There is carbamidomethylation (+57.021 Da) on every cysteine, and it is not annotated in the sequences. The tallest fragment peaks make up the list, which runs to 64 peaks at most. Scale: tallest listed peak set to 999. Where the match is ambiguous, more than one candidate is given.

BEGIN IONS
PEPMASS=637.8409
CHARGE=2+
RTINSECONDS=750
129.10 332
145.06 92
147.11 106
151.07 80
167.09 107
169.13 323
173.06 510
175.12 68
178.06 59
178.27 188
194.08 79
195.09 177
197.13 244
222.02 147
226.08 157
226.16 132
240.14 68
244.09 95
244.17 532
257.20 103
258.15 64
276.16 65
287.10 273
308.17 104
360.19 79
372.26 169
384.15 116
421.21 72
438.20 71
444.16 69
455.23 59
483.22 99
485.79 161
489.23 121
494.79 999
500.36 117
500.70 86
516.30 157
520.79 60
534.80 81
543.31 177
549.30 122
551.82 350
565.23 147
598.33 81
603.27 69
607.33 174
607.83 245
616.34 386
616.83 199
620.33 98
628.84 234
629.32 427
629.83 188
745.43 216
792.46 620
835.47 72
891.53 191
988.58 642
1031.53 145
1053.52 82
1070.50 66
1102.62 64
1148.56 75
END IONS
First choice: (carb)-ENPVYEKKPK
Assignment confidence: 90%
Other contenders: -
Modified residues: carbamylation on the N-terminus | Formula: C57H91N15O18 | Theoretical neutral mass: 1273.6667 Da | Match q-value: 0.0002 | Protein: Large ribosomal subunit protein uL18 (Rpl5, P47962) | Residues: 249-258 | Stretches of unproven order: Y5-E6
Ions assigned: 129.10 y1-H2O | 145.06 a1 | 147.11 y1 | 169.13 internal PV-CO | 173.06 b1 | 197.13 internal PV | 226.16 y2-H2O | 244.17 y2 | 257.20 internal KK | 287.10 b2 | 360.19 internal PVY | 372.26 y3 | 384.15 b3 | 421.21 internal YEK | 455.23 a4 | 483.22 b4 | 485.79 y8-H2O²⁺ | 489.23 internal PVYE | 494.79 y8²⁺ | 500.36 y4 | 543.31 y9-NH3²⁺ | 549.30 internal YEKK | 551.82 y9²⁺ | 628.84 parent-H2O²⁺ | 745.43 internal PVYEKK | 792.46 y6 | 891.53 y7 | 988.58 y8 | 1102.62 y9

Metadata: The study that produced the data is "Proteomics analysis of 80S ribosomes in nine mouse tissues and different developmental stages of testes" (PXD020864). Biological source: Mus musculus. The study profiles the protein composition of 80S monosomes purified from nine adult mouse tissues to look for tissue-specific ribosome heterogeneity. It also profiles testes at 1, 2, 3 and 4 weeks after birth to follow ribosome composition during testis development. Sample details: material: kidney; time: adult; extract: 80S ribosome (monosome) proteins. Enzyme used for proteolysis: trypsin. Recorded with HCD fragmentation (instrument: Orbitrap Fusion Lumos).